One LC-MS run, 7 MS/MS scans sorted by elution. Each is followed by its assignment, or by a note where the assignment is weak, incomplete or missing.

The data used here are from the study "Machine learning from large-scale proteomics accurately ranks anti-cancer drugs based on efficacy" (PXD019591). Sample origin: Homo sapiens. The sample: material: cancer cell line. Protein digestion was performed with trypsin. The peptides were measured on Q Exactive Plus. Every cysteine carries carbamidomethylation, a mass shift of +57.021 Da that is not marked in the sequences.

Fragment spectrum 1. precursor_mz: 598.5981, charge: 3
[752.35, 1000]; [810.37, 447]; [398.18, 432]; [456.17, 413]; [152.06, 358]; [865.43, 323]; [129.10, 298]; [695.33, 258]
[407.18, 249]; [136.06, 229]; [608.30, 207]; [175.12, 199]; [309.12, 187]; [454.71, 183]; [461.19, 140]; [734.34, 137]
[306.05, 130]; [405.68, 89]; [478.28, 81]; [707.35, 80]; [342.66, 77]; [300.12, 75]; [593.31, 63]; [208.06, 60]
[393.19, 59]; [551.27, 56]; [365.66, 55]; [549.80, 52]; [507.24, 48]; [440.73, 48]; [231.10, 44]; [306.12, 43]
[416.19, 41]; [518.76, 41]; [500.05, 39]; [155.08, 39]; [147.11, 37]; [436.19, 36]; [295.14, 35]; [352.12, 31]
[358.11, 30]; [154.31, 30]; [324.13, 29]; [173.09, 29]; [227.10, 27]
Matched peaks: 175.12 -> y1; 231.10 -> b4++; 306.12 -> b3-H2O; 309.12 -> b6-H3PO4++; 324.13 -> b3; 358.11 -> b6++; 365.66 -> b7-H3PO4++; 416.19 -> b8-H3PO4++; 456.17 -> b8-H2O++; 461.19 -> b4; 551.27 -> y5; 608.30 -> y6; 695.33 -> y7; 734.34 -> y8-H2O; 752.35 -> y8; 865.43 -> y9
Best hit: HADHS(ph)SLTLGSGSSTTR 50%; else HADHSS(ph)LTLGSGSSTTR 45%
The peaks do not settle the modification site.
Protein match: E3 ubiquitin-protein ligase HUWE1 (HUWE1, Q7Z6Z7)

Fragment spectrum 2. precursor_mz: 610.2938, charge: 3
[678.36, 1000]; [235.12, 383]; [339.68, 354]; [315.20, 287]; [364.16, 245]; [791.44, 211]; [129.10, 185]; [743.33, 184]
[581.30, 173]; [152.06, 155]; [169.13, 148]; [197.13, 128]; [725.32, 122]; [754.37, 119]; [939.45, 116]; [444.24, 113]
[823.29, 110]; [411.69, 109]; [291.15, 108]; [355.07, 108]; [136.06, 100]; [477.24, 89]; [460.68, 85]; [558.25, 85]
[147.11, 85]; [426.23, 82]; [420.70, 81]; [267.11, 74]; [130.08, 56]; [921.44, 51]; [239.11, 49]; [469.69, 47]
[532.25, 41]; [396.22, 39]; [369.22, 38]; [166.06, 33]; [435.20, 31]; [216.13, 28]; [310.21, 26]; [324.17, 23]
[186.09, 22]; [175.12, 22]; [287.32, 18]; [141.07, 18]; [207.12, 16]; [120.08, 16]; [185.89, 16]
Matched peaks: 129.10 -> y1-H2O; 130.08 -> y1-NH3; 147.11 -> y1; 169.13 -> internal PV-CO; 186.09 -> b2; 197.13 -> internal PV; 207.12 -> internal PH-CO; 216.13 -> internal KS; 235.12 -> internal PH; 267.11 -> internal HE; 291.15 -> y5++; 310.21 -> internal PVL; 315.20 -> y3; 339.68 -> y6++; 364.16 -> internal PHE; 396.22 -> y7++; 420.70 -> b9-H3PO4++; 426.23 -> y4-H2O; 435.20 -> internal HEPA; 444.24 -> y4; 460.68 -> b9-H2O++; 469.69 -> b9++; 477.24 -> internal LPHE; 532.25 -> internal PHEPA; 581.30 -> y5; 678.36 -> y6; 743.33 -> b8-H3PO4; 791.44 -> y7; 823.29 -> b8-H2O; 939.45 -> b10-H3PO4
Best hit: ANS(ph)KSEGSPVLPHEPAK via the M+1 peak 90%
Cleavages seen: 8 of 16

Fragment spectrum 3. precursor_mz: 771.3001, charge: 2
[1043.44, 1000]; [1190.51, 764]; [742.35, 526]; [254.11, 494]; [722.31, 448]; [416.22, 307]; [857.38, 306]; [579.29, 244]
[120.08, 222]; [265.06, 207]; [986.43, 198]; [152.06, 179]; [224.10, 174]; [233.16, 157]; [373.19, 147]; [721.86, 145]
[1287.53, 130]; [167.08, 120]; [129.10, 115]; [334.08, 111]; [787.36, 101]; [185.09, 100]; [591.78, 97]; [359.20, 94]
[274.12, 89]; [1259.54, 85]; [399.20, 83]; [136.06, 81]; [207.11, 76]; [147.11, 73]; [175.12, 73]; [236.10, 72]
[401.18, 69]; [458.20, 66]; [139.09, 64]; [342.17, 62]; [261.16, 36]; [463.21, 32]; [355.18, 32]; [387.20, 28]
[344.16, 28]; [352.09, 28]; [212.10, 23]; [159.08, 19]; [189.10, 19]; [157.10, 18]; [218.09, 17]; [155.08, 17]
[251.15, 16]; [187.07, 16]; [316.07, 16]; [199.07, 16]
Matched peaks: 120.08 -> imm(F); 155.08 -> internal GP; 157.10 -> internal PS-CO; 159.08 -> internal GE-CO; 167.08 -> b2-H3PO4; 175.12 -> y1; 185.09 -> internal PS; 187.07 -> internal GE; 254.11 -> b3-H3PO4; 265.06 -> b2; 334.08 -> b3-H2O; 342.17 -> y3-NH3; 352.09 -> b3; 359.20 -> y3; 399.20 -> y4-NH3; 401.18 -> b4-H3PO4; 416.22 -> y4; 458.20 -> b5-H3PO4; 579.29 -> y5; 722.31 -> parent-H3PO4++; 742.35 -> y6; 857.38 -> y7; 986.43 -> y8; 1043.44 -> y9; 1190.51 -> y10; 1259.54 -> y11-H2O
Best hit: S(ph)PSFGEDYYGPSR 90%; else SPS(ph)FGEDYYGPSR 10%
The peaks do not settle the modification site.
Mass error: -1.0 ppm
Cleavages seen: 10 of 12
Protein match: Dual specificity protein kinase CLK3 (CLK3, P49761)

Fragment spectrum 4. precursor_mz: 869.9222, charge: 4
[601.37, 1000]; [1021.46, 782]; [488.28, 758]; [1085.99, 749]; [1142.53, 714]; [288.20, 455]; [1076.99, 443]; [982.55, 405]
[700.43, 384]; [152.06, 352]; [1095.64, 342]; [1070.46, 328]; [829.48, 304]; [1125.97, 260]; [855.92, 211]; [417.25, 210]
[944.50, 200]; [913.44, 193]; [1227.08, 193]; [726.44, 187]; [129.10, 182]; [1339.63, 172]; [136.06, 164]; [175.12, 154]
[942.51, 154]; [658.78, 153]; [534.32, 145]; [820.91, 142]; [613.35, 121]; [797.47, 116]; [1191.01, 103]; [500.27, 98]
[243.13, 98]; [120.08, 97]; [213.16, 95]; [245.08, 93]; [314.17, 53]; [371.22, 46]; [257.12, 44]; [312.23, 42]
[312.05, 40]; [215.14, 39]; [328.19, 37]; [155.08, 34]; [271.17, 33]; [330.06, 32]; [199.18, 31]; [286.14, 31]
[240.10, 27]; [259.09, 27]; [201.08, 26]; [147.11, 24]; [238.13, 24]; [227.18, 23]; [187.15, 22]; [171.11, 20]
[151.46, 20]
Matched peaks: 171.11 -> internal GL; 175.12 -> y1; 199.18 -> internal LI-CO; 201.08 -> internal AE; 213.16 -> internal VL; 215.14 -> internal EL-CO; 227.18 -> internal LI; 243.13 -> internal EL; 245.08 -> internal ED; 257.12 -> internal AQG; 259.09 -> internal EE; 271.17 -> y2-NH3; 288.20 -> y2; 314.17 -> internal LAE; 371.22 -> b3; 417.25 -> y3; 488.28 -> y4; 500.27 -> b4; 601.37 -> y5; 613.35 -> b5; 700.43 -> y6; 726.44 -> b6; 797.47 -> b7; 829.48 -> y7; 855.92 -> y15-H3PO4++; 913.44 -> y16-H3PO4++; 944.50 -> y8; 982.55 -> b9; 1021.46 -> y18-H3PO4++; 1070.46 -> y18++; 1085.99 -> y19-H3PO4++; 1095.64 -> b10; 1125.97 -> y19-H2O++; 1142.53 -> y20-H3PO4++
Best hit: IKEELIAQGLLESEDRPAEDS(ph)EDEVLAELR 98%
Mass error: -0.3 ppm
Cleavages seen: 16 of 29
Protein match: Transcriptional adapter 3 (TADA3, O75528)

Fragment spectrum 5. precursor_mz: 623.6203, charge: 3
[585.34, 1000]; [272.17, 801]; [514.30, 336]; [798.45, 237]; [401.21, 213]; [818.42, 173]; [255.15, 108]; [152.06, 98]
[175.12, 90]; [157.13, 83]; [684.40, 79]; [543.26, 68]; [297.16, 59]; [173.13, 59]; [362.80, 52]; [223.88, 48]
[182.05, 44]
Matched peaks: 175.12 -> y1; 255.15 -> y2-NH3; 272.17 -> y2; 401.21 -> y3; 514.30 -> y4; 543.26 -> b5-H3PO4; 585.34 -> y5; 684.40 -> y6; 798.45 -> y8
Best hit: S(ph)LSCLSDLDGGVALEPR 45%; else SLS(ph)CLSDLDGGVALEPR 35%; else SLSCLS(ph)DLDGGVALEPR 15%
The peaks do not settle the modification site.
Protein match: Protein phosphatase 1 regulatory subunit 3D (PPP1R3D, O95685)

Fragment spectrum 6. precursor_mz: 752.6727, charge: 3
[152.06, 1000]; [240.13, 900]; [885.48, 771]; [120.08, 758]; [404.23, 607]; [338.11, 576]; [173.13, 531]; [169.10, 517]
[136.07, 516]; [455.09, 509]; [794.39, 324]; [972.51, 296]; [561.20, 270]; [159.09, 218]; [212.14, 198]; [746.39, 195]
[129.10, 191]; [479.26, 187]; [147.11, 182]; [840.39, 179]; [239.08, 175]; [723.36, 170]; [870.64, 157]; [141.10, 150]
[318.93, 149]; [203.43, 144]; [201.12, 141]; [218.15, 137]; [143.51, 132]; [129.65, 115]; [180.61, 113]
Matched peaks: 120.08 -> imm(F); 129.10 -> y1-H2O; 147.11 -> y1; 159.09 -> imm(W); 169.10 -> b2-H3PO4; 201.12 -> y2-NH3; 218.15 -> y2; 239.08 -> a2; 240.13 -> b3-H3PO4; 338.11 -> b3; 404.23 -> y3; 479.26 -> b6-H3PO4; 561.20 -> internal PTSCD; 840.39 -> y15++; 885.48 -> y8; 972.51 -> y9
Best hit: S(ph)VAPAAPTSCDFSPGDLVWAK 90%
Mass error: -0.3 ppm
Cleavages seen: 7 of 20
Protein match: DNA mismatch repair protein Msh6 (MSH6, P52701)

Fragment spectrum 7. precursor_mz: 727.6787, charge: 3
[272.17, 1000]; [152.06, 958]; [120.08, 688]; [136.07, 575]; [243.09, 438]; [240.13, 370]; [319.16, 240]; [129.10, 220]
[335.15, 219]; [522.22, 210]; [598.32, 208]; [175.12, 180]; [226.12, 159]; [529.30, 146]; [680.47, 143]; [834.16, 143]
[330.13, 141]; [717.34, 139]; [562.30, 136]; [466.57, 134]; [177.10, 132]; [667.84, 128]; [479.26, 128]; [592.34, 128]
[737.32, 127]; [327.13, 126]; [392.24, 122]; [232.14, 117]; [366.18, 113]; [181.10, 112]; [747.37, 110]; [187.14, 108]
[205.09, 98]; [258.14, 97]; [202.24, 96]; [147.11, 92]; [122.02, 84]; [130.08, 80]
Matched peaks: 120.08 -> imm(F); 175.12 -> y1; 232.14 -> y2; 240.13 -> b4++; 366.18 -> b3; 479.26 -> b4; 592.34 -> b5
Best hit: DLHIISTGFDEES(ph)AILGAGR 75%; else DLHIIS(ph)TGFDEESAILGAGR 10%; else DLHIIST(ph)GFDEESAILGAGR 5%
The peaks do not settle the modification site.
Protein match: E3 ubiquitin-protein ligase MYCBP2 (MYCBP2, O75592)